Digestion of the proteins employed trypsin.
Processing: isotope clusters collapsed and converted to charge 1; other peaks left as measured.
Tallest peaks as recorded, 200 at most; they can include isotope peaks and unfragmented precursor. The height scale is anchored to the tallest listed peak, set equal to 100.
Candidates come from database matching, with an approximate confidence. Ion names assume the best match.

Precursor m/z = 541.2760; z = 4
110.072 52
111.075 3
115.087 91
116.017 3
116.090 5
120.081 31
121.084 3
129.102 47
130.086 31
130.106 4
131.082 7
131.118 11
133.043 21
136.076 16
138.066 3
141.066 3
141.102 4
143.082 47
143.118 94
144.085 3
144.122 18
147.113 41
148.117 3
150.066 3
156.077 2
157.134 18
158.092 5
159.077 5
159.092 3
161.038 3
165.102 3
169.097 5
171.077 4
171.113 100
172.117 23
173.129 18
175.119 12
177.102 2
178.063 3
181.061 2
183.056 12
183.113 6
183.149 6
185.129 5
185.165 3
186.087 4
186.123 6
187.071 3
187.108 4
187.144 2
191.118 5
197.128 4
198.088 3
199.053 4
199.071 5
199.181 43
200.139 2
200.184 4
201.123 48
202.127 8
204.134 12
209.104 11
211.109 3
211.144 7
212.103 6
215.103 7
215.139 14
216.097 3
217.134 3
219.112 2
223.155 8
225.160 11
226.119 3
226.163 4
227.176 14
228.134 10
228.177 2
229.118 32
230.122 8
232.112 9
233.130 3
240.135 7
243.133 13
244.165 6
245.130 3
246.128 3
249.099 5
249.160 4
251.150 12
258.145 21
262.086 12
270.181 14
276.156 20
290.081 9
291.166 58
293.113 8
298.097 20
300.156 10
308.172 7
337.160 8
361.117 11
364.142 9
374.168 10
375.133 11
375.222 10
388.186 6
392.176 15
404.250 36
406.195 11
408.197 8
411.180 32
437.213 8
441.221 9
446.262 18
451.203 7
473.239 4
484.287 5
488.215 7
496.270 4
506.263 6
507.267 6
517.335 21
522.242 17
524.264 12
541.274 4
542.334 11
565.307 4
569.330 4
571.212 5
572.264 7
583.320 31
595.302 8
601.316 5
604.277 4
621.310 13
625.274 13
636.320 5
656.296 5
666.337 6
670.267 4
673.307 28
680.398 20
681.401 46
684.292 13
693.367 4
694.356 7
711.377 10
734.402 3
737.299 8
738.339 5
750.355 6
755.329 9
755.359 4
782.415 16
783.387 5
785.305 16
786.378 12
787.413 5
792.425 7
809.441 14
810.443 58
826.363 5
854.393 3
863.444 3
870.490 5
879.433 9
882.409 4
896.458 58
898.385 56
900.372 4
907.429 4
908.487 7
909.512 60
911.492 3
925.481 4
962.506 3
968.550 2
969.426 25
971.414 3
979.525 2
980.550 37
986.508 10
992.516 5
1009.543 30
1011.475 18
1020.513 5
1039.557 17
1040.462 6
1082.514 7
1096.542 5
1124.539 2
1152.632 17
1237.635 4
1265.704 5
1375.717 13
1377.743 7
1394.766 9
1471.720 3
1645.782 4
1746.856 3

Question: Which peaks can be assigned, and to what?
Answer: 147.113 y1 +K, 276.156 y2 +E, 375.222 y3 +V, 446.262 y4 +A, 583.320 y5 +H, 711.377 y6 +Q, 782.415 y7 +A, 896.458 y8 +N, 1009.543 y9 +L, 636.320 y16³⁺, 143.082 b2 +AA, 666.337 b6, 826.363 b7 +C(+57.02), 1040.462 b9 +VD, 129.102 y1-H2O, 130.086 y1-NH3, 258.145 y2-H2O, 565.307 y5-H2O, 693.367 y6-H2O, 694.356 y6-NH3, 879.433 y8-NH3, 992.516 y9-NH3, 496.270 y9-H2O²⁺, 907.429 b8-H2O, 115.087 a2, 541.274 p⁴⁺, 300.156 int AVE, 308.172 int HAV, 337.160 int AQH, 375.133 int C(+57.02)VD, 408.197 int AQHA, 411.180 int LC(+57.02)H, 437.213 int HAVE, 451.203 int NAQH, 488.215 int LC(+57.02)VD, 524.264 int LC(+57.02)HL, 571.212 int C(+57.02)HLC(+57.02), 110.072 imm(H), 133.043 imm(C(cam)), 111.075 imm(H)+i, 116.090 a2+i, 130.106 y1-H2O+i, 144.085 b2+i, 148.117 y1+i

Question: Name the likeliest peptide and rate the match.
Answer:
1. AALC(+57.02)HLC(+57.02)VDILNAQHAVEK [0.99]

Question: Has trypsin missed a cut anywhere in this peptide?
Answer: No missed sites.

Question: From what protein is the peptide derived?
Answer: Alpha-soluble NSF attachment protein (LOC118277927, A0A2H1VB03, Spodoptera frugiperda), residues 207 to 225.